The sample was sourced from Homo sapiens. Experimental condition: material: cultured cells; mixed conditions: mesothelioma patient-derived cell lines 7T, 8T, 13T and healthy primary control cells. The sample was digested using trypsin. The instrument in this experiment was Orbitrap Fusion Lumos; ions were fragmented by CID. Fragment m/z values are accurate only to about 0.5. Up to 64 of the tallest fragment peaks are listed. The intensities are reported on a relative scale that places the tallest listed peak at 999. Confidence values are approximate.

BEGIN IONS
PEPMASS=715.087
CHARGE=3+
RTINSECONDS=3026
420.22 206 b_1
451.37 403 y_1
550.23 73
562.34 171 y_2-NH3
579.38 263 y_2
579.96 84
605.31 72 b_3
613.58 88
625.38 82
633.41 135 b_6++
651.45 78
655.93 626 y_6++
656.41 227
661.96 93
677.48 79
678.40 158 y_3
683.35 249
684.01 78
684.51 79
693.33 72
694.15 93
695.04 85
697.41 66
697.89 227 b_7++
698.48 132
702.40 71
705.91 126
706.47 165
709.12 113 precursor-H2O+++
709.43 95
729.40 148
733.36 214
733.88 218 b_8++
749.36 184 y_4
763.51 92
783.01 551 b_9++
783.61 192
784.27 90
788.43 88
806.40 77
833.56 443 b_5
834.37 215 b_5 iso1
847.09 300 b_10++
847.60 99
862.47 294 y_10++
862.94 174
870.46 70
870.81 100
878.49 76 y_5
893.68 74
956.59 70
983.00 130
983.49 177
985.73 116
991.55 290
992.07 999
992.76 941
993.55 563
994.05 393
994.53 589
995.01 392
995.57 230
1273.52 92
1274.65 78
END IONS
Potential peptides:
1) (tmtpro)-N(deam)GQIDK(tmtpro)EAVQK(tmtpro) | secure
Calculated monoisotopic mass: 2142.2466 Da | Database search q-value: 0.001 | Protein: ATP-dependent 6-phosphofructokinase, platelet type (PFKP, Q01813) | Measured neutral mass: 2142.239 Da | Order not fixed by the main ion series: G2-Q3, I4-D5